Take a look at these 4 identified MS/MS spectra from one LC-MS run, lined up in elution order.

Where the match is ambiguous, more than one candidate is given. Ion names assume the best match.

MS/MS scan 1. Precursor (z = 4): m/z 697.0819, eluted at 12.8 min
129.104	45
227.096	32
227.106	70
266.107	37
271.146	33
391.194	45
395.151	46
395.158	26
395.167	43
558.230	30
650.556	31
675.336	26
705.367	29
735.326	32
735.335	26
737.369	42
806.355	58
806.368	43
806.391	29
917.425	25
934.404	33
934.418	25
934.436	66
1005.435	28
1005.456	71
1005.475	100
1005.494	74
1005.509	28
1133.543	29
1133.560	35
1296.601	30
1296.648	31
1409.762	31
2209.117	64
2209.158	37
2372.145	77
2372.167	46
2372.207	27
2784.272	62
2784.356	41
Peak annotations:
391.194 y3
735.326 y6
806.368 y7
934.418 y8
1005.456 y9
1133.560 y10
1296.601 y11
705.367 y12 2+
675.336 y17 3+
737.369 y18 3+
650.556 y21 4+
395.167 y7-NH3 2+
917.425 y8-NH3
266.107 b3-H2O
395.158 b4-H2O
558.230 b5-H2O
271.146 AQA internal
Leading candidate: EGPEYWDRNTQIYKAQAQTDRES
Match probability: 0.90
Could also be: none
Molecular formula: C119H177N35O43 | Monoisotopic mass: 2784.2739 Da | Cleavages seen: 11 of 22 | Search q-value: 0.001 | Organism: Homo sapiens | Order not fixed by the main ion series: E1-G2, P3-Y5, D7-Q11, Q18-D20, R21-S23

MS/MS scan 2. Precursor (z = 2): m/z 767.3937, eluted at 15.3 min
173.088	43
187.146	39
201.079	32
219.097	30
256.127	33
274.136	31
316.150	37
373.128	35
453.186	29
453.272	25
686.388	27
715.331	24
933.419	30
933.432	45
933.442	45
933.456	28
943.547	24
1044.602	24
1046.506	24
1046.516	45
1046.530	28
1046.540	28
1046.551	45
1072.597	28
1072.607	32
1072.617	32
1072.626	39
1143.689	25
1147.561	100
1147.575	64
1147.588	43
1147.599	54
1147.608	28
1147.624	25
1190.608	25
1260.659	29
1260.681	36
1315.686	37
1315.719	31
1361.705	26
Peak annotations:
219.097 y2
933.432 y9
1046.516 y10
1147.561 y11
1260.659 y12
1361.705 y13
173.088 b2
274.136 b3
943.547 b9
1072.597 b10
1315.686 b13
373.128 y4-H2O
256.127 b3-H2O
1044.602 a10
Leading candidate: TATLTISRVEAGDEA
Match probability: 0.99
Could also be: none
Molecular formula: C63H108N18O26 | Monoisotopic mass: 1532.7682 Da | Cleavages seen: 8 of 14 | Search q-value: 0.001 | Organism: Homo sapiens | Order not fixed by the main ion series: T1-A2, S7-V9, A11-D13, E14-A15

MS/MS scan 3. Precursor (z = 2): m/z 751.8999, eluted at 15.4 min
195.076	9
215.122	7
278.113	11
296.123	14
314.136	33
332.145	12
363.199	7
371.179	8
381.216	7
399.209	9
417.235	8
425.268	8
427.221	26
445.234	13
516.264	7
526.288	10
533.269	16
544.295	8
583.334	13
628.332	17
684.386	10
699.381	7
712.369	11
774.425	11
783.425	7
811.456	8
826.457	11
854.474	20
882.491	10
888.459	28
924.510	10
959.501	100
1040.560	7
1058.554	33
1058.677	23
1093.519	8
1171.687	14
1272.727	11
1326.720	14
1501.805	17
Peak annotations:
533.269 y5
774.425 y7
888.459 y8
959.501 y9
1058.554 y10
1171.687 y11
1272.727 y12
332.145 b3
445.234 b4
544.295 b5
628.332 b11 2+
1326.720 b12
699.381 b13 2+
516.264 y5-NH3
1040.560 y10-H2O
314.136 b3-H2O
427.221 b4-H2O
526.288 b5-H2O
712.369 b7-NH3
417.235 a4
Leading candidate: ETTLVANQLREAAS
Match probability: 0.99
Could also be: none
Molecular formula: C62H107N19O24 | Monoisotopic mass: 1501.7736 Da | Cleavages seen: 10 of 13 | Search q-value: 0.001 | Organism: Homo sapiens | Order not fixed by the main ion series: E1-T2, Q8-L9, R10-E11

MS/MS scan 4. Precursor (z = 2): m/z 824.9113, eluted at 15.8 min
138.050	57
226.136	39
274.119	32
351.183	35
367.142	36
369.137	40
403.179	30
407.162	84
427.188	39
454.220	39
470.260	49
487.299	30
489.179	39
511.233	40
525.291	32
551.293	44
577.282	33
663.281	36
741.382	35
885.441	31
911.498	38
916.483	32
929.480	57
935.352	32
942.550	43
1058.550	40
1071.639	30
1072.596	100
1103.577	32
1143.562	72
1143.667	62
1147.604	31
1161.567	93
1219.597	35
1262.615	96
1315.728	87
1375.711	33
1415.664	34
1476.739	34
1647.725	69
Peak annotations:
1161.567 y11
1262.615 y12
1375.711 y13
1476.739 y14
1072.596 b10
1143.667 b11
1315.728 b13
1143.562 y11-H2O
470.260 b5-H2O
Leading candidate: TATLTISRVEAGDEAD
Match probability: 0.90
Could also be: none
Molecular formula: C67H113N19O29 | Monoisotopic mass: 1647.7952 Da | Cleavages seen: 7 of 15 | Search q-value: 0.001 | Organism: Homo sapiens | Order not fixed by the main ion series: T1-A2, I6-E10, G12-D13, E14-D16

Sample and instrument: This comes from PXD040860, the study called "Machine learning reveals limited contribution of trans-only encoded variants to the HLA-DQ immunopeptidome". The material is from Homo sapiens. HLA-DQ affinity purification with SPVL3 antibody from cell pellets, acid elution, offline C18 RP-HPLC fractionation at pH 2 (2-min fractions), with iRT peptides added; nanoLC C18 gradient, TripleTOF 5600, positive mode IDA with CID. Experimental condition: run type: fraction series; strain: IHW09013; material: HLA-homozygous B lymphoblastoid cells; medium: RPMI with 15% fetal bovine serum and sodium pyruvate; extract: HLA-DQ-bound peptides (SPVL3 antibody affinity eluate); fraction: RP-HPLC fraction 19. No enzymatic digestion preceded the measurement of these peptides. Data acquired on TripleTOF 5600.